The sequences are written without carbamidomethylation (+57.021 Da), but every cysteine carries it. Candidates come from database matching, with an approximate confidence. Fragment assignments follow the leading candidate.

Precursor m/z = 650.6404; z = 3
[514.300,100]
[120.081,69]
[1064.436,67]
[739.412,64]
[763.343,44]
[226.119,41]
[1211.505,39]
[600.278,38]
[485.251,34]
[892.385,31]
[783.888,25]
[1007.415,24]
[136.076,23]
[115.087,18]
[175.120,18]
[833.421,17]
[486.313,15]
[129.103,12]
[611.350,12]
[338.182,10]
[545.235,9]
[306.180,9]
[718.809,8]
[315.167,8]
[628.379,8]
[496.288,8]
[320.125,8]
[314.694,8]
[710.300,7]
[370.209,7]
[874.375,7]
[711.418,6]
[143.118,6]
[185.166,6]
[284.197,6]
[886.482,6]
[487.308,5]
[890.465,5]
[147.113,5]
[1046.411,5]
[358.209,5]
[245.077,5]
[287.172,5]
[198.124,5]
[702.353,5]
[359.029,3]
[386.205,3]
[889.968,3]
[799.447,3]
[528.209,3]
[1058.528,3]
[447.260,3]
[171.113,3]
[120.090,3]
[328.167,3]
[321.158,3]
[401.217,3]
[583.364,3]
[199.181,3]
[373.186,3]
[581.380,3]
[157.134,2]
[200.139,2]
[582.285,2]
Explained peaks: 175.120 -> y1 +R; 338.182 -> y2 +Y; 485.251 -> y3 +F; 600.278 -> y4 +D; 763.343 -> y5 +Y; 892.385 -> y6 +E; 1007.415 -> y7 +D; 1064.436 -> y8 +G; 1211.505 -> y9 +F; 718.809 -> y11++ +PQ; 200.139 -> b2 +KA; 287.172 -> b3 +S; 401.217 -> b5 +GG; 514.300 -> b6 +L; 611.350 -> b7 +P; 306.180 -> b7++; 739.412 -> b8 +Q; 370.209 -> b8++; 886.482 -> b9 +F; 1058.528 -> b11 +GD; 321.158 -> y2-NH3; 874.375 -> y6-H2O; 710.300 -> y11-NH3++; 496.288 -> b6-H2O; 711.418 -> a8; 143.118 -> int GL-CO; 171.113 -> int GL; 198.124 -> int PQ-CO; 226.119 -> int PQ; 245.077 -> int DE; 315.167 -> int SGGL; 320.125 -> int FGD; 373.186 -> int PQF; 545.235 -> int PQFGD; 120.081 -> imm(F); 136.076 -> imm(Y)
First choice: KASGGLPQFGDEYDFYR
How sure: 99%
Molecular formula: C89H124N22O28; Mass error: +2.0 ppm; From protein: Exosome complex component 10 (EXOSC10, Q01780); Species: Homo sapiens; Precursor neutral mass: 1948.899 Da

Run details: The material is from Homo sapiens. Tandem mass spectra were obtained by HCD.